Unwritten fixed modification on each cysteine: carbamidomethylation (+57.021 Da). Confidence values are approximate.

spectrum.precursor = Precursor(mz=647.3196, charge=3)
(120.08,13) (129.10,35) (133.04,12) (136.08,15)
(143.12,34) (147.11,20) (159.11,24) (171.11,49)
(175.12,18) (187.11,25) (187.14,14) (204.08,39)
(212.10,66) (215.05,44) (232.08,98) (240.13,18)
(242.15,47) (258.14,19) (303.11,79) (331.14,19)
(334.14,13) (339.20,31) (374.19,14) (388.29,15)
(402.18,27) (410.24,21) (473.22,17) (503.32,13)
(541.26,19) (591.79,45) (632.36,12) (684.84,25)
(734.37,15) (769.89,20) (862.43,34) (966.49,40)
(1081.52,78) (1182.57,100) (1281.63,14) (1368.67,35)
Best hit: ACAVAVSVTN[+0.9840]GNYEDLKK, confident
Calculated mass: 1938.9357 Da; Source protein: Membrane protein (SMUL_0707, A0AA86AJT3); Position in protein: 132-149; Taxon: Sulfurospirillum multivorans; Observed mass: 1938.937 Da
Fragment matches: y10 = 1182.57; b2 = 232.08; b3 = 303.11; y9 = 1081.52; AV internal = 171.11; AVA internal = 242.15; y10++ = 591.79; y8 = 966.49; a2 = 204.08; y12 = 1368.67; y1-H2O = 129.10; AV-CO internal = 143.12; b4 = 402.18; y12++ = 684.84; VS internal = 187.11; VS-CO internal = 159.11; y1 = 147.11; y14++ = 769.89; y9++ = 541.26; CAV internal = 331.14; AVS internal = 258.14; AVS-H2O internal = 240.13; b5 = 473.22; Imm-Y = 136.08; y3 = 388.29; y13++ = 734.37; y11 = 1281.63; a4 = 374.19; y4 = 503.32; Imm-C(cam) = 133.04; y5 = 632.36

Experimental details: Organisms in this study: Sulfurospirillum multivorans and Sulfurospirillum cavolei NBRC 109482. Sample details: material: cells; extract: crude extract, short SDS gel cleanup. Protease: trypsin. Instrument: Orbitrap Fusion; fragmentation: HCD.